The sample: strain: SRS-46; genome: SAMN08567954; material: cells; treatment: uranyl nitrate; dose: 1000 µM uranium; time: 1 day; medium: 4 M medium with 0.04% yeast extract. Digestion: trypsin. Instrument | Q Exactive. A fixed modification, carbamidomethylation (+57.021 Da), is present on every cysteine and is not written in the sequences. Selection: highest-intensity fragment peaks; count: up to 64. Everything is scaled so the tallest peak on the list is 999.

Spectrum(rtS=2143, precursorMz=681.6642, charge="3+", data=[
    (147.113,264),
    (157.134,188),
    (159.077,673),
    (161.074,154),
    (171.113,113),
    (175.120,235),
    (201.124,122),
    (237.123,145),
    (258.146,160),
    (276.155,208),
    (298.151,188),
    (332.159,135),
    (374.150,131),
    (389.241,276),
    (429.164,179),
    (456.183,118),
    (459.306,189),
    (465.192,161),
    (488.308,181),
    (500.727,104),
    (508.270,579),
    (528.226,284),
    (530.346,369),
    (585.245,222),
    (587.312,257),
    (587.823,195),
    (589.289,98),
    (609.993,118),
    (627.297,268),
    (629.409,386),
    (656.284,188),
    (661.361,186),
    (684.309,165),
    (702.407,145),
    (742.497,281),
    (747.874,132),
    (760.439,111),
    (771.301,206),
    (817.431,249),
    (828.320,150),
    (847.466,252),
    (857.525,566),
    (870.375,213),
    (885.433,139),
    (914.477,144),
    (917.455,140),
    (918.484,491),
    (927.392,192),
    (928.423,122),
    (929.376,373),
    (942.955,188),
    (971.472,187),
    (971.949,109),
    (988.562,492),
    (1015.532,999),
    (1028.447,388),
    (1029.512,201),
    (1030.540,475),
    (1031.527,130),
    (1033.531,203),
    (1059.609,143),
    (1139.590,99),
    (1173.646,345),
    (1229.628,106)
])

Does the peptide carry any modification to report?
Reportable modification: yes; deamidation on N3.

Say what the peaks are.
| m/z | ion |
|---|---|
| 147.113 | y1 |
| 159.077 | b2 |
| 258.146 | y2-H2O |
| 276.155 | y2 |
| 389.241 | y3 |
| 429.164 | PTDD internal |
| 456.183 | b9-H2O^2 |
| 465.192 | b9^2 |
| 488.308 | y4 |
| 508.270 | y9^2 |
| 627.297 | PTDDVV internal |
| 702.407 | y6 |
| 747.874 | y13^2 |
| 817.431 | y7 |
| 885.433 | y16^2 |
| 918.484 | y8 |
| 929.376 | b9 |
| 942.955 | y17^2 |
| 971.472 | y18^2 |
| 1015.532 | y9 |
| 1028.447 | b10 |
| 1229.628 | y11 |

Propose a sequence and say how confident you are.
TGN[Deamidated]AGFHQDVPTDDVVIEK
Posterior probability: 98%
Other possibilities: none in contention